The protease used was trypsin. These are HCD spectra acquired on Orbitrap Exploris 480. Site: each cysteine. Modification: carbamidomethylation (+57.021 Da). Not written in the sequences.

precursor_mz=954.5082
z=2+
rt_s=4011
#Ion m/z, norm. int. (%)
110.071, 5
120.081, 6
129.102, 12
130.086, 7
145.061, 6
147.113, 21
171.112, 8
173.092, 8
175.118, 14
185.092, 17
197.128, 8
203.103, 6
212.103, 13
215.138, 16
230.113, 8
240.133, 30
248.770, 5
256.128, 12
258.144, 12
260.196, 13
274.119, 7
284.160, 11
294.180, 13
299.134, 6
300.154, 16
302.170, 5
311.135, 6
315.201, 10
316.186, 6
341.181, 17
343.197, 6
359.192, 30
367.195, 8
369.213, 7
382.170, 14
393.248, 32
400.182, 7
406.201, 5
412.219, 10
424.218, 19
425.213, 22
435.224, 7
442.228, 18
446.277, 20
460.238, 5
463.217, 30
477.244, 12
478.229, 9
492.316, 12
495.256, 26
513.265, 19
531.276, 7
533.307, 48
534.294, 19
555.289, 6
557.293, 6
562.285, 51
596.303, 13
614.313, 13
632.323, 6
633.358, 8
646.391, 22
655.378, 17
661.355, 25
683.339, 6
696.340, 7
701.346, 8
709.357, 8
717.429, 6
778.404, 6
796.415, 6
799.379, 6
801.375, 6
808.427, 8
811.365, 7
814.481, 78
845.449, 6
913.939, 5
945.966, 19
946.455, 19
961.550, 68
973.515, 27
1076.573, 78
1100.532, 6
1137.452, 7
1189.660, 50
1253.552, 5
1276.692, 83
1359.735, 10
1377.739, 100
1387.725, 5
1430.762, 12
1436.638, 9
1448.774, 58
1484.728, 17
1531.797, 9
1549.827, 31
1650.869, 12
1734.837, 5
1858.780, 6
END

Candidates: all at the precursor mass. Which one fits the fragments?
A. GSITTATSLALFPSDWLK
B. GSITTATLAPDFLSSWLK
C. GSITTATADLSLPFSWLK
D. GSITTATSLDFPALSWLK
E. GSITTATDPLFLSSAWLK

D; GSITTATSLDFPALSWLK. Tally of matched b and y ions: 16 for A, 15 for B, 15 for C, 21 for D and 14 for E.

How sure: 99%
Peak annotations: 120.081 is imm(F), 129.102 is y1-H2O, 130.086 is y1-NH3, 145.061 is b2, 147.113 is y1, 173.092 is int. TA, 185.092 is int. TT-H2O, 197.128 is int. IT-H2O, 203.103 is int. TT, 215.138 is int. IT, 240.133 is b3-H2O, 258.144 is b3, 260.196 is y2, 274.119 is int. SW, 284.160 is int. SIT-H2O, 302.170 is int. SIT, 316.186 is int. ITT, 341.181 is b4-H2O, 359.192 is b4, 369.213 is int. PALS, 442.228 is b5-H2O, 446.277 is y3, 460.238 is b5, 463.217 is int. SLDF, 513.265 is b6-H2O, 531.276 is b6, 533.307 is y4, 555.289 is int. PALSW, 614.313 is b7-H2O, 632.323 is b7, 646.391 is y5, 701.346 is b8-H2O, 717.429 is y6, 814.481 is y7, 961.550 is y8, 1076.573 is y9, 1189.660 is y10, 1276.692 is y11, 1359.735 is y12-H2O, 1377.739 is y12, 1430.762 is y13-H2O, 1448.774 is y13, 1549.827 is y14, 1650.869 is y15